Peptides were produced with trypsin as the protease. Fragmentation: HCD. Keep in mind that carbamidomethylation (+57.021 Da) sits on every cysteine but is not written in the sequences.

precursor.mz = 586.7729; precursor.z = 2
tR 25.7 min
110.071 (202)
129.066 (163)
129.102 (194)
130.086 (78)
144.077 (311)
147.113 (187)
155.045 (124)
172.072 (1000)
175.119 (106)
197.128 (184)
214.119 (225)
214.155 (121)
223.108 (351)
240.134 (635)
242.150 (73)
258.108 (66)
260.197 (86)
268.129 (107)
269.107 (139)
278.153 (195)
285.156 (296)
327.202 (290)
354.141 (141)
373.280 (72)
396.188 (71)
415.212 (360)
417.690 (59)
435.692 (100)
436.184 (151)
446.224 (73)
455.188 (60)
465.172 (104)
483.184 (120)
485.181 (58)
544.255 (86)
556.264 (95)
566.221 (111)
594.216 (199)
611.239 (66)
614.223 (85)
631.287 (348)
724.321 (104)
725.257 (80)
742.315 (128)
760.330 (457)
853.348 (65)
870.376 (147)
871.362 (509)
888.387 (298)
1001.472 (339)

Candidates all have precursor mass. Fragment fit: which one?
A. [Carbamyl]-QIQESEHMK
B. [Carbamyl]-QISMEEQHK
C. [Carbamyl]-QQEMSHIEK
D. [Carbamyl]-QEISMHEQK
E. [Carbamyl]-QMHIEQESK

The answer is A.

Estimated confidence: 0.99
What each peak is:
110.071 → imm. H
129.102 → y1-H2O
130.086 → y1-NH3
144.077 → a1
147.113 → y1
172.072 → b1
214.155 → int IQ-CO
242.150 → int IQ
258.108 → int QE
268.129 → b2-NH3
269.107 → int HM
278.153 → y2
285.156 → b2
354.141 → int SEH
396.188 → b3-NH3
415.212 → y3
435.692 → y7-H2O++
436.184 → y7-NH3++
483.184 → int ESEH
485.181 → int SEHM
544.255 → y4
631.287 → y5
742.315 → y6-H2O
760.330 → y6
870.376 → y7-H2O
871.362 → y7-NH3
888.387 → y7
1001.472 → y8